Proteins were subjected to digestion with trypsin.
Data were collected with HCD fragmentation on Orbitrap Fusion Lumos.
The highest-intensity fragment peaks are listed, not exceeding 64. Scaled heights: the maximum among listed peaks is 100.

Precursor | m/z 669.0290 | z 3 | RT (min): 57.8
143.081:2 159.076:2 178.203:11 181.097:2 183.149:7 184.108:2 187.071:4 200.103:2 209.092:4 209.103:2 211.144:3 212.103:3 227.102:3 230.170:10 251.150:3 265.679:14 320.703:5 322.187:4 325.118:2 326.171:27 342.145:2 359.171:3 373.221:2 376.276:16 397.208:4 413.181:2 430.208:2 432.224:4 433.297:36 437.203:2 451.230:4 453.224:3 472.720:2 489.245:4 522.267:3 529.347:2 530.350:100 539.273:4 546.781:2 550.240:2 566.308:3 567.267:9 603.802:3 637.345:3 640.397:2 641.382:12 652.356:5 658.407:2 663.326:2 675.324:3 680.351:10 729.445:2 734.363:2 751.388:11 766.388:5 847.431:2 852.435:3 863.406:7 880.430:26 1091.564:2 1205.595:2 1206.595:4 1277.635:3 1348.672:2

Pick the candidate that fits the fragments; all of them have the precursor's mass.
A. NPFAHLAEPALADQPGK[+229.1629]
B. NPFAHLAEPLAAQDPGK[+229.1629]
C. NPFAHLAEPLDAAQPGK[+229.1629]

NPFAHLAEPLDAAQPGK[+229.1629], choice C. Matched b and y ions: 13 for A, 12 for B and 15 for C.

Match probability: 99%
What each peak is: int. AA 143.081; int. DA-CO 159.076; int. PL-CO 183.149; a2 184.108; int. DA 187.071; int. AQ 200.103; int. EP-H2O 209.092; int. AH 209.103; int. PL 211.144; b2 212.103; int. EP 227.102; cleaved tag 230.170; int. HL 251.150; y3++ 265.679; int. AHL 322.187; int. PLD 326.171; b3-NH3 342.145; b3 359.171; y1 376.276; int. PLDA 397.208; b4-NH3 413.181; b4 430.208; y2 433.297; int. HLAE 451.230; int. PFAH 453.224; b9++ 489.245; y3 530.350; a5 539.273; b5-NH3 550.240; int. PFAHL 566.308; b5 567.267; int. PFAHLA 637.345; y4-H2O 640.397; y4-NH3 641.382; a6 652.356; y4 658.407; b6-NH3 663.326; b6 680.351; y5 729.445; b7-NH3 734.363; b7 751.388; a8 852.435; b8-NH3 863.406; b8 880.430; b11 1205.595